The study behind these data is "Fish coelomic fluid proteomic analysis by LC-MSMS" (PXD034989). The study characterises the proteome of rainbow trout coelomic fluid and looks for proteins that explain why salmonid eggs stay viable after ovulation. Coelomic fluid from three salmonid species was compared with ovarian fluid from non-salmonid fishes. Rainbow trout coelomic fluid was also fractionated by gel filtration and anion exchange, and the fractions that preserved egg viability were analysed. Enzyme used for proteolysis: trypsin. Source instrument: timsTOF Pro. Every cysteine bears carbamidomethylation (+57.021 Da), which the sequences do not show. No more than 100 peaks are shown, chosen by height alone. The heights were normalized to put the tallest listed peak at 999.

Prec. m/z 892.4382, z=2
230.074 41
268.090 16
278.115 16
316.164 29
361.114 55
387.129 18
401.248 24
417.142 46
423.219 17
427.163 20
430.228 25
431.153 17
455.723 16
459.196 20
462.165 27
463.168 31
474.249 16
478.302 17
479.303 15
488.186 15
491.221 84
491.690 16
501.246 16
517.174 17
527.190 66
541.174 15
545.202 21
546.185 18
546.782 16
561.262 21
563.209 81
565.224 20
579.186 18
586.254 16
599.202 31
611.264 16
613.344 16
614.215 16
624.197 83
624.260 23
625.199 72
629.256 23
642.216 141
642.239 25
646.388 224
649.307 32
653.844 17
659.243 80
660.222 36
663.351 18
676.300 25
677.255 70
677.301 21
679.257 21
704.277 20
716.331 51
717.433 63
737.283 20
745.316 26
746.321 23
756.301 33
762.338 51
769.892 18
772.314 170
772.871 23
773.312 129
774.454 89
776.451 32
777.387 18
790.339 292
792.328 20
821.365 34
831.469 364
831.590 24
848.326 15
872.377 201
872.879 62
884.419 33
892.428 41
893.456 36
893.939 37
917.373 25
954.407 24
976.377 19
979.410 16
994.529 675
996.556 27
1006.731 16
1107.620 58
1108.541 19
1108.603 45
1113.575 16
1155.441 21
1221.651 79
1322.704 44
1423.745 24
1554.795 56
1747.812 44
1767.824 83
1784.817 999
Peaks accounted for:
y_4+	478.30
y_6+	646.39
y_7+	717.43
y_8+	774.45
y_9+	831.47
y_10+	994.53
y_11+	1107.62
y_12+	1221.65
y_13+	1322.70
y_14+	1423.75
y_15+	1554.80
b_2+	230.07
b_3+	361.11
b_4+	462.17
b_5+	563.21
b_6+	677.26
b_7+	790.34
b_5-H2O+	545.20
b_5-NH3+	546.19
b_6-H2O+	659.24
b_6-NH3+	660.22
b_7-H2O+	772.31
a_7+	762.34
parent++	892.43
internal-YGG	278.12
internal-PAF	316.16
internal-TTNI	430.23
b_7-H2O+ M+1	773.31
Best candidate: NDMTTNIYGGAPAFIAK (very high)
Modified residues: none | Theoretical neutral mass: 1782.8611 Da | Mass error: +0.4 ppm | Intensity explained: 47% | Backbone bonds with an ion: 11 of 16 | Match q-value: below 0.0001 | Source protein: Complement component C7 (c7a, A0A6P6P9D4) | Order not shown by the fragments: N1-D2, P12-A13, F14-K17